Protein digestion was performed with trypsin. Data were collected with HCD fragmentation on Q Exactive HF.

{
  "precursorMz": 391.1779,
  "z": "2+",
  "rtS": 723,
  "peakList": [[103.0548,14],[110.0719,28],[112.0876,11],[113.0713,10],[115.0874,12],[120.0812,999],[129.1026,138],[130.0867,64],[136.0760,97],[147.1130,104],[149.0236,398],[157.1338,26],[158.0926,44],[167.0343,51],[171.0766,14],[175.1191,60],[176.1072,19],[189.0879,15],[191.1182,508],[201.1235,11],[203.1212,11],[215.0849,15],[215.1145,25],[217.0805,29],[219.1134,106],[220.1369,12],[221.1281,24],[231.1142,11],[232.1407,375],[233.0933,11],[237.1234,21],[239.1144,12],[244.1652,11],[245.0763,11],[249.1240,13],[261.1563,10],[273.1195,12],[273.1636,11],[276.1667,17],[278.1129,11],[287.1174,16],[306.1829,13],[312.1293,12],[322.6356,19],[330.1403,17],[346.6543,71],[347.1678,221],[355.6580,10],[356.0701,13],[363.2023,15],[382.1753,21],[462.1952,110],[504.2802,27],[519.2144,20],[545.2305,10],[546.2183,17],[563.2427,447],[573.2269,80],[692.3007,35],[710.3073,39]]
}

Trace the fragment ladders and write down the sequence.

Precursor m/z 391.1779 at 2+ works out to 780.341 Da neutral mass.

y series from the C-terminal end, starting value H2O + H+ (19.018):
y1 175.1191: +156.1013 = R
y2 232.1407: +57.0216 = G
y3 347.1678: +115.0271 = D
y4 462.1952: +115.0274 = D
y5 563.2427: +101.0475 = T
y6 710.3073: +147.0646 = F
Remainder from the last y ion to MH+: 71.04 = A

Assigned peptide AFTDDGR, theoretical mass 780.340 Da.

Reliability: high
Explained peaks: 120.0812 (F immonium), 191.1182 (a2+), 563.2427 (y5+), 232.1407 (y2+), 347.1678 (y3+), 462.1952 (y4+), 219.1134 (b2+), 346.6543 (y6-H2O++), 175.1191 (y1+), 158.0926 (y1-NH3+), 710.3073 (y6+), 692.3007 (y6-H2O+), 217.0805 (internal TD), 215.1145 (y2-NH3+), 221.1281 (internal FT-CO), 382.1753 (parent-H2O++), 546.2183 (y5-NH3+), 330.1403 (y3-NH3+), 189.0879 (internal TD-CO), 249.1240 (internal FT), 273.1195 (y5-H2O++), 112.0876 (R-NH3 immonium), 231.1142 (internal FT-H2O), 545.2305 (y5-H2O+), 355.6580 (y6++)